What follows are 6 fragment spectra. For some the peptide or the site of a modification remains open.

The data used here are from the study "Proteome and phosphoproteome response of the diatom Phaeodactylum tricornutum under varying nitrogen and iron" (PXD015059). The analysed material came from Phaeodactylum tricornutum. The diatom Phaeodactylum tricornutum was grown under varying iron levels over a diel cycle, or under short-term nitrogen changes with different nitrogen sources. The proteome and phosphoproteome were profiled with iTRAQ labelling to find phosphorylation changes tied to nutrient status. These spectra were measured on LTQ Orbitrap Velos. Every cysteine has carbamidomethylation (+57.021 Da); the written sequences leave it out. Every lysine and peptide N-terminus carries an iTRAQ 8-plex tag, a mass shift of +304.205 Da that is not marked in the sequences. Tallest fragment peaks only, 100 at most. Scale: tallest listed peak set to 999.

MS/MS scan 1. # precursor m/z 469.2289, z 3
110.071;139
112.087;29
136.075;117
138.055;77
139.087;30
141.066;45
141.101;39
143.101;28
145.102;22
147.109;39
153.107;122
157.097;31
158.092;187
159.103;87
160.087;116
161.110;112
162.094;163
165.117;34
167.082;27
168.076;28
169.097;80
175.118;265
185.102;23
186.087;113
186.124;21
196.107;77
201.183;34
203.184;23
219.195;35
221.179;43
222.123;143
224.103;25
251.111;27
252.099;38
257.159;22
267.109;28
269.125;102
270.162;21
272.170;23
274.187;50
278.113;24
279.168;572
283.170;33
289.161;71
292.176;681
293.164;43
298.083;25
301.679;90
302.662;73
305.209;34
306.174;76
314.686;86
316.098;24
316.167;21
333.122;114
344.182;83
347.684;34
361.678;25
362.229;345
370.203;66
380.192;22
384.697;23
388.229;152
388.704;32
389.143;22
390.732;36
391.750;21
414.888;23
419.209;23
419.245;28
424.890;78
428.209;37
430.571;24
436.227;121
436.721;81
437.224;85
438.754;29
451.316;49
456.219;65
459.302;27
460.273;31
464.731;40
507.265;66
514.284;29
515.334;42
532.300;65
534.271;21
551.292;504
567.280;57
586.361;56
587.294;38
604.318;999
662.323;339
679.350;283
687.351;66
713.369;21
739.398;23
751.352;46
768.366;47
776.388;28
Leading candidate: GTS(+79.97)PQYNVR, moderate; else GT(+79.97)SPQYNVR, very low
Ions assigned, taking the likeliest candidate: 551.292 y4, 362.229 b1, 662.323 y5-NH3, 679.350 y5, 175.118 y1, 158.092 y1-NH3, 388.229 y3, 136.075 imm(Y), 532.300 b3-H3PO4, 274.187 y2, 305.209 tag ion, 388.704 y6²⁺, 112.087 imm(R-NH3), 257.159 y2-NH3, 380.192 y6-NH3²⁺, 534.271 y4-NH3

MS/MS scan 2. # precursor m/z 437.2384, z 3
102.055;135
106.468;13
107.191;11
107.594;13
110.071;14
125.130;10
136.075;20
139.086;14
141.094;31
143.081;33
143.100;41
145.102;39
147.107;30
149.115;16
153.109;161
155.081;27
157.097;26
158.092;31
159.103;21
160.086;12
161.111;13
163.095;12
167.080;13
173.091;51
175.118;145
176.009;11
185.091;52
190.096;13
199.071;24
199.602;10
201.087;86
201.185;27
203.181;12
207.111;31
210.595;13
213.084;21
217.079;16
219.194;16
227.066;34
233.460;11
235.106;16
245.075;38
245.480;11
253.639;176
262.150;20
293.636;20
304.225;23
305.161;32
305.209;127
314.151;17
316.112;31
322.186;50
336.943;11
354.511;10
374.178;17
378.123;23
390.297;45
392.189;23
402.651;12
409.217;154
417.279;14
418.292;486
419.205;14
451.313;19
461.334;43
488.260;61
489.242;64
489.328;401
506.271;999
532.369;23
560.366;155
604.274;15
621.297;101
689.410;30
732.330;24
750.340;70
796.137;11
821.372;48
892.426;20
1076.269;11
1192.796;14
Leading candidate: LAAEDPSFR, very high
Modified residues: only the fixed ones
Mass error: -3.6 ppm
Ions assigned: 506.271 y4, 418.292 b1, 489.328 b2, 253.639 y4²⁺, 560.366 b3, 409.217 y3, 175.118 y1, 102.055 imm(E), 305.209 tag ion, 621.297 y5, 201.087 int. AE, 750.340 y6, 489.242 y4-NH3, 488.260 y4-H2O, 185.091 int. PS, 173.091 int. AE-CO, 322.186 y2, 821.372 y7, 390.297 a1, 461.334 a2, 245.075 int. ED, 227.066 int. ED-H2O, 143.081 int. AA, 305.161 y2-NH3, 158.092 y1-NH3, 207.111 int. SF-CO, 316.112 int. AED, 689.410 b4, 157.097 int. PS-CO, 732.330 y6-H2O, 392.189 y3-NH3, 532.369 a3, 213.084 int. DP, 217.079 int. ED-CO, 235.106 int. SF, 604.274 y5-NH3, 167.080 int. PS-H2O

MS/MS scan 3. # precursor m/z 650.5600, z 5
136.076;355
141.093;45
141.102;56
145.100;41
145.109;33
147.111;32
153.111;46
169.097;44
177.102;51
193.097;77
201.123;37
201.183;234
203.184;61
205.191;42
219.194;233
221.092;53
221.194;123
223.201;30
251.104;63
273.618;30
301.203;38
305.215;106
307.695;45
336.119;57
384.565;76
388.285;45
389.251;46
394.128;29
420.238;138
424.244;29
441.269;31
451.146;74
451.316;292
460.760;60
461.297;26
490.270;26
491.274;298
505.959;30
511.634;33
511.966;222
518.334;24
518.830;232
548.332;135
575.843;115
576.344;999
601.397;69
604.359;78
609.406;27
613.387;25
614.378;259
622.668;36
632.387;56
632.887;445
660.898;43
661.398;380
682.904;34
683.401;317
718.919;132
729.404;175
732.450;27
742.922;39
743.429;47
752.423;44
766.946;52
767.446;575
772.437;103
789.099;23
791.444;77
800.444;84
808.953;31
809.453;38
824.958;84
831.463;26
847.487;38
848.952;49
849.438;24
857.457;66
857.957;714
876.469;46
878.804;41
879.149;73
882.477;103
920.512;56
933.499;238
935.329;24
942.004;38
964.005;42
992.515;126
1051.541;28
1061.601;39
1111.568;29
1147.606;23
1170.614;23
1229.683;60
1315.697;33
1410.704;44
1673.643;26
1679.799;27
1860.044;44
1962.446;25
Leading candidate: DAIKDIGYDDPAKGFDYK with an M+1 precursor, very high
Modified residues: only the fixed ones
Ions assigned: 576.344 b5²⁺, 857.957 b10²⁺, 767.446 y8²⁺, 632.887 b6²⁺, 661.398 b7²⁺, 136.076 imm(Y), 683.401 y6²⁺, 491.274 b2, 451.316 y1, 614.378 y2, 933.499 y5, 518.830 b4²⁺, 511.966 y8³⁺, 729.404 y3, 420.238 b1, 548.332 int. KD, 718.919 y7²⁺, 992.515 y12²⁺, 305.215 tag ion, 882.477 y10²⁺, 772.437 b13³⁺, 824.958 y9²⁺, 800.444 b9²⁺, 604.359 b3, 193.097 int. GY-CO, 791.444 b14³⁺, 451.146 int. GYDD, 879.149 b16³⁺ 13C, 601.397 int. PAK, 336.119 int. GYD, 141.102 int. PA-CO, 920.512 int. PAKGFD, 221.092 int. GY, 848.952 b10-H2O²⁺, 743.429 b8²⁺ 13C, 876.469 y4, 307.695 y2²⁺, 169.097 int. PA, 752.423 int. KGFD, 964.005 y11²⁺, 878.804 b16³⁺, 742.922 b8²⁺, 942.004 b12²⁺, 394.128 int. YDD, 732.450 int. AIKD, 849.438 b10-NH3²⁺

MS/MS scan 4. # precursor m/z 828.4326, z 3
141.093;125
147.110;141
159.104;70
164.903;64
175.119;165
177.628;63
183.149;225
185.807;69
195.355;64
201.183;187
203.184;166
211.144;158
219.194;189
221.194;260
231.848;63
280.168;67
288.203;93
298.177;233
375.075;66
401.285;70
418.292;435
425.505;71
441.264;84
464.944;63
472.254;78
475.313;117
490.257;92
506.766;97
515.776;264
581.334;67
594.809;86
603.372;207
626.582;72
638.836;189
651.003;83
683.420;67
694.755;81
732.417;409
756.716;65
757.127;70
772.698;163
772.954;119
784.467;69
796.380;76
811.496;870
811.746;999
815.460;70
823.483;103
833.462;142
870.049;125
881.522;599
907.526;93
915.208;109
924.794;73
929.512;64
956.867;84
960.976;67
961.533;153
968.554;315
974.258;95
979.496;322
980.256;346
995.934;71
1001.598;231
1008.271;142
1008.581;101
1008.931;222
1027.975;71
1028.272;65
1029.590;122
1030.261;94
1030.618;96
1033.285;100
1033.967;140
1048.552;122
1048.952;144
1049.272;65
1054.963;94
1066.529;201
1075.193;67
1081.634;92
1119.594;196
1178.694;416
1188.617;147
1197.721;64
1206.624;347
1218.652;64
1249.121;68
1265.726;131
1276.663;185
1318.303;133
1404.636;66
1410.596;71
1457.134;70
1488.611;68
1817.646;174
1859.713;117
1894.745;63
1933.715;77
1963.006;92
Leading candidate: no confident match

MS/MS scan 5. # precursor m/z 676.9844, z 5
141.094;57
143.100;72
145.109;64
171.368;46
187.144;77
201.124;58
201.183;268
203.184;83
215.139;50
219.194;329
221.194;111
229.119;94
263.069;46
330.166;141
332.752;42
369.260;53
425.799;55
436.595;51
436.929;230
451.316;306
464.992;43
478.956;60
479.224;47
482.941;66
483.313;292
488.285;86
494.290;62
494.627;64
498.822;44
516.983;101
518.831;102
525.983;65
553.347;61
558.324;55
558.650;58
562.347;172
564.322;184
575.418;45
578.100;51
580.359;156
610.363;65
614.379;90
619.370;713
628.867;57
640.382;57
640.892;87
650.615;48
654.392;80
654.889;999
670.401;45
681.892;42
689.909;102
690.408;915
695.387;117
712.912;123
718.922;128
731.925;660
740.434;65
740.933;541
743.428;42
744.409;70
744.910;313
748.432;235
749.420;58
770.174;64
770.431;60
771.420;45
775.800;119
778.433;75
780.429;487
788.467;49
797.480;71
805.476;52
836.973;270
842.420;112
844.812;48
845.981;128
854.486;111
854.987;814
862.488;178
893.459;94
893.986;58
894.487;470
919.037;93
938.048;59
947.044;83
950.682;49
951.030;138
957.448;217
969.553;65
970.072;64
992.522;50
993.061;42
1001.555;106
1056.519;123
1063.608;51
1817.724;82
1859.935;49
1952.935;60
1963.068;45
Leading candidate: KLDASNAATLDIAKVDM(+15.99)DEK, very high
Modified residues: oxidation on M17
Mass error: -2.6 ppm
Ions assigned: 654.889 b7²⁺, 690.408 b8²⁺, 854.987 b11²⁺, 619.370 b6²⁺, 731.925 b9-H2O²⁺, 740.933 b9²⁺, 780.429 y8²⁺, 894.487 y10²⁺, 744.910 y7²⁺, 451.316 y1, 483.313 b3²⁺, 836.973 y9²⁺, 748.432 y8-CH4SO²⁺, 957.448 y5, 862.488 y10-CH4SO²⁺, 562.347 b5²⁺, 580.359 y2, 330.166 int. TLD, 951.030 y11²⁺, 845.981 b11-H2O²⁺, 712.912 y7-CH4SO²⁺, 1056.519 y6, 775.800 b14³⁺, 695.387 y3, 842.420 y4, 1001.555 y12²⁺, 518.831 b4²⁺, 893.459 y5-CH4SO, 229.119 int. LD, 919.037 y11-CH4SO²⁺, 947.044 b13²⁺, 187.144 int. TL-CO, 778.433 y4-CH4SO, 797.480 b10²⁺, 610.363 b6-H2O²⁺, 969.553 y12-CH4SO²⁺, 553.347 b5-H2O²⁺, 938.048 b13-H2O²⁺, 558.650 y9³⁺ 13C, 201.124 int. LD-CO, 425.799 b2²⁺, 558.324 y9³⁺, 369.260 b1²⁺, 215.139 int. TL, 992.522 y6-CH4SO, 788.467 b10-H2O²⁺, 479.224 y5²⁺, 263.069 int. DM(+15.99), 771.420 y8-H2O²⁺, 681.892 b8-NH3²⁺

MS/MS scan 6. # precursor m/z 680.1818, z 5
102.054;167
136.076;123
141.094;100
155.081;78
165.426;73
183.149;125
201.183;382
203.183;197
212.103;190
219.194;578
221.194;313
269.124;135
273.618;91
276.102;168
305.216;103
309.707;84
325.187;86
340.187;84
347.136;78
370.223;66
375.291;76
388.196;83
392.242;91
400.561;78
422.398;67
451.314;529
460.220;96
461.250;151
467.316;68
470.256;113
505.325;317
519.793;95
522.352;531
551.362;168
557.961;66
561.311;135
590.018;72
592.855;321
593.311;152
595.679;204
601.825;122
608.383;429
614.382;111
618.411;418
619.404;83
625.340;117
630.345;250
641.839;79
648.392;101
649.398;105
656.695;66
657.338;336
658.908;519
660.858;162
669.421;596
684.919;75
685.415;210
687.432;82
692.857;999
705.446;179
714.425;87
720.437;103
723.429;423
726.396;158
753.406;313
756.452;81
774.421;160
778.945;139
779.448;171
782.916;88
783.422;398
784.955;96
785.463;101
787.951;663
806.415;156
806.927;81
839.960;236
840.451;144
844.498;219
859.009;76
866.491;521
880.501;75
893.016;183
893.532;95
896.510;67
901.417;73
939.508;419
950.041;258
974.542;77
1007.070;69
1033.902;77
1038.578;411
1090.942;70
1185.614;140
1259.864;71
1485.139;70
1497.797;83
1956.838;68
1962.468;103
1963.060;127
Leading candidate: SLLSSM(+15.99)VM(+15.99)QALGGPLEETNKFAK with an M+1 precursor, very high
Modified residues: oxidation on M6 and oxidation on M8
Ions assigned: 787.951 y8²⁺, 669.421 y3, 522.352 y2, 451.314 y1, 658.908 y6²⁺, 608.383 y5²⁺, 723.429 y7²⁺, 939.508 b6, 618.411 b3, 1038.578 b7, 505.325 b2, 950.041 y12²⁺, 844.498 y9²⁺, 595.679 y10³⁺, 212.103 int. GGP, 893.016 y10²⁺, 705.446 b4, 779.448 y8-NH3²⁺, 551.362 y4²⁺, 102.054 imm(E), 1185.614 b8, 778.945 y8-H2O²⁺, 649.398 int. TNK 13C, 305.216 tag ion, 648.392 int. TNK, 460.220 int. M(+15.99)QAL, 893.532 y10²⁺ 13C, 392.242 b1, 714.425 y7-H2O²⁺, 325.187 int. LGGP, 340.187 int. PLE, 1497.797 b11, 619.404 b3 13C, 687.432 b4-H2O, 347.136 int. M(+15.99)QA